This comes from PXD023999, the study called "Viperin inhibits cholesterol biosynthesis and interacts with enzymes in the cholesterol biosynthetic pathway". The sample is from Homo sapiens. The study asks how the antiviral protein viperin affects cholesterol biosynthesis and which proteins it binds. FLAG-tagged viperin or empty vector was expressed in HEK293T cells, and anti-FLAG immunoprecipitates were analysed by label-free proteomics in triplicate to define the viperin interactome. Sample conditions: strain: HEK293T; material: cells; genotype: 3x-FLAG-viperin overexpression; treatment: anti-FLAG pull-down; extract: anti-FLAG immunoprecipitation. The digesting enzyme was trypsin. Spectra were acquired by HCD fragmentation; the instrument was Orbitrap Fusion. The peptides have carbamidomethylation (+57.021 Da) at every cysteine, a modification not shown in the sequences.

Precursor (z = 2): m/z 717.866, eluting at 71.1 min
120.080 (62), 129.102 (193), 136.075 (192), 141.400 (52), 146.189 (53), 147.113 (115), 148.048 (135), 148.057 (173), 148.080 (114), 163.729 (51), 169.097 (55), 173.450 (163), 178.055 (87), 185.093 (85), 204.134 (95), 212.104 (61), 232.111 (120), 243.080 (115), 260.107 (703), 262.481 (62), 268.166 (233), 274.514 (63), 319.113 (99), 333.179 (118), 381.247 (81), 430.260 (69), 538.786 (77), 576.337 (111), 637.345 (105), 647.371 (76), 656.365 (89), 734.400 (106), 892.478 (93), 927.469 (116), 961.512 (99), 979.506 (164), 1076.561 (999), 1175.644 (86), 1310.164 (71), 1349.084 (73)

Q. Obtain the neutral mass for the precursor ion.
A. It comes to 1433.717 Da, via (m/z − 1.00728) × 2.

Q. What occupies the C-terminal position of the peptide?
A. Lysine (K)

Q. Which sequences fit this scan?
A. VCVPSSASALGTASK, 99%

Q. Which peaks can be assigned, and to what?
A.
147.113 → y1
576.337 → y6
647.371 → y7
734.400 → y8
892.478 → y10
979.506 → y11
1076.561 → y12
538.786 → y12++
1175.644 → y13
260.107 → b2
129.102 → y1-H2O
961.512 → y11-H2O
232.111 → a2
185.093 → int(PS)